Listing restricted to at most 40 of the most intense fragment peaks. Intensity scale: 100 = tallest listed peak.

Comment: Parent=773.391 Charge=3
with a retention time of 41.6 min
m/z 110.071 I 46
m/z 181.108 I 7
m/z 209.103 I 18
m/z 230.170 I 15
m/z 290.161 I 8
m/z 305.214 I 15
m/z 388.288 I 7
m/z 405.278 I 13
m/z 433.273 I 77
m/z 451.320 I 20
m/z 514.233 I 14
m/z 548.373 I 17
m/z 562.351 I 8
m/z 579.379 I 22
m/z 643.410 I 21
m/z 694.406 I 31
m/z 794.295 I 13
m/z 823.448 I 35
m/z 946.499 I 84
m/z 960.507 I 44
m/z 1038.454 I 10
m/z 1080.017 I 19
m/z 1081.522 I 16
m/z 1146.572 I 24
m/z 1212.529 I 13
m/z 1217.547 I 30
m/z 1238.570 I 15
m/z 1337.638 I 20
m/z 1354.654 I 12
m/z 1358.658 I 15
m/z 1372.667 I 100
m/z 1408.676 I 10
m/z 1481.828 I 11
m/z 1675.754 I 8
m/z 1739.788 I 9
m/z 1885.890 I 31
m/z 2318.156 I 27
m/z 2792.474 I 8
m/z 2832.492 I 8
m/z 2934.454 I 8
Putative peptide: [TMTpro]-QPLMGDPEGEHEDQK[TMTpro] (99%)
Intensity explained: 72% | Protein: RCG29987 (Lrtm2, A6IL81) | Precursor neutral mass: 2317.151 Da
Peak labels: imm H 110.071, whole tag 305.214, a1 405.278, b1 433.273, y1 451.320, PLMGD internal 514.233, y2-17 562.351, y2 579.379, b3 643.410, y3 694.406, y4 823.448, b6 946.499, y5 960.507, y7 1146.572, y9-18 1354.654, b10 1358.658, y9 1372.667, y12 1675.754, b13 1739.788, y14 1885.890, prec 2318.156

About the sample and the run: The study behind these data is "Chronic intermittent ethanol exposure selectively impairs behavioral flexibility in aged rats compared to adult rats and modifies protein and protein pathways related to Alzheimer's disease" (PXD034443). Material from Rattus norvegicus was analysed. The sample: material: hippocampus; time: young adult (8 weeks old at start); tmt mix: ethanol gavage and water gavage rats; fraction: 15. Digestion was done with trypsin. Instrument: Q Exactive HF.